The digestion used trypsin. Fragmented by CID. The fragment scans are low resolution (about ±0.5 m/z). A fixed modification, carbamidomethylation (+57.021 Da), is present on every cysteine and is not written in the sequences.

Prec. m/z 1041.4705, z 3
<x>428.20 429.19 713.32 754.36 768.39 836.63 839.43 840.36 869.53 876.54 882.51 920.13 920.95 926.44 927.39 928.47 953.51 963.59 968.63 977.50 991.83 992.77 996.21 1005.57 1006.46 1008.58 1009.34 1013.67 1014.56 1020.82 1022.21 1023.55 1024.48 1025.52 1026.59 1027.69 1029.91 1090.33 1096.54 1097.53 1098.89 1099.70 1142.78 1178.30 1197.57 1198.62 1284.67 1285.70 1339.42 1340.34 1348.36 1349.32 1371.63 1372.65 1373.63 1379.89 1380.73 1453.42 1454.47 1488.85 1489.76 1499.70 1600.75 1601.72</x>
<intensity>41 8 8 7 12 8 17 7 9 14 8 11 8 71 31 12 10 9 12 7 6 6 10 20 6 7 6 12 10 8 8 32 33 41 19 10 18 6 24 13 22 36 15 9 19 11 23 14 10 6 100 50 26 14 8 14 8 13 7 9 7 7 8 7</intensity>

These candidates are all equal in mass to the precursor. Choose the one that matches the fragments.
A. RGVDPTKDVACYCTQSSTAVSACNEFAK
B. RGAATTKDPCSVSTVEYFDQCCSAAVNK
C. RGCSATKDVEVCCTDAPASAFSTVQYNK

The peptide is RGVDPTKDVACYCTQSSTAVSACNEFAK (A).

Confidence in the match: secure
Identified fragments: y24++ = 1348.36 | y8 = 926.44 | b4 = 428.20 | y9 = 1025.52 | y8 M+1 = 927.39 | y13 = 1371.63 | y10 = 1096.54 | y12 = 1284.67 | b20++ = 1098.89 | y9 M+1 = 1026.59 | y11 = 1197.57 | y7 = 839.43 | b21++ = 1142.78 | b25++ = 1379.89 | b15++ = 876.54 | y13 M+1 = 1372.65 | y12 M+1 = 1285.70 | y10 M+1 = 1097.53 | b26++ = 1453.42 | b9 = 968.63 | y6 = 768.39 | b16++ = 920.13 | y11 M+1 = 1198.62 | y17-H2O++ = 953.51 | b17++ = 963.59 | b8 = 869.53 | b27++ = 1488.85 | b22++ = 1178.30 | y15 = 1600.75 | b4 M+1 = 429.19 | y14 = 1499.70 | y7 M+1 = 840.36 | b7 = 754.36 | y9-NH3 = 1008.58 | y15 M+1 = 1601.72 | b27+++ = 992.77